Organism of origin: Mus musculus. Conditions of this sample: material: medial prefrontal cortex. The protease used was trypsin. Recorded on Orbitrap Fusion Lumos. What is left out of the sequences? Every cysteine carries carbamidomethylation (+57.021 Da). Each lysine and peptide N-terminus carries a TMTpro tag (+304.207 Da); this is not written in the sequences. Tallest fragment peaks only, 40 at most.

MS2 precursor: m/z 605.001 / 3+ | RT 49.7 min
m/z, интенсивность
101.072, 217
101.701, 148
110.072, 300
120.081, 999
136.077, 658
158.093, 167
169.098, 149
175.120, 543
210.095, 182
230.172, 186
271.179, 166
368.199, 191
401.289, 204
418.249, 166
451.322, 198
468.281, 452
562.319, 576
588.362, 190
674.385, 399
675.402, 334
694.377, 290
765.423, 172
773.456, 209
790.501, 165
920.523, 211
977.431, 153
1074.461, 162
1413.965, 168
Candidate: YPEAQFVASDILR
Assignment confidence: firm, 99%
Modified residues: only the fixed ones; Formula: C77[13C]7H130N18[15N]2O24; Protein match: DnaJ homolog subfamily C member 7 (Dnajc7, Q9QYI3); Location: 192-204; Observed mass: 1811.981 Da
What each peak is: immonium F = 120.081, immonium Y = 136.077, y1 = 175.120, b1 = 468.281, y6 = 674.385, b3 = 694.377, immonium Q = 101.072, y8 = 920.523, y7 = 773.456, y3 = 401.289, b4 = 765.423, y1-17 = 158.093, y2-17 = 271.179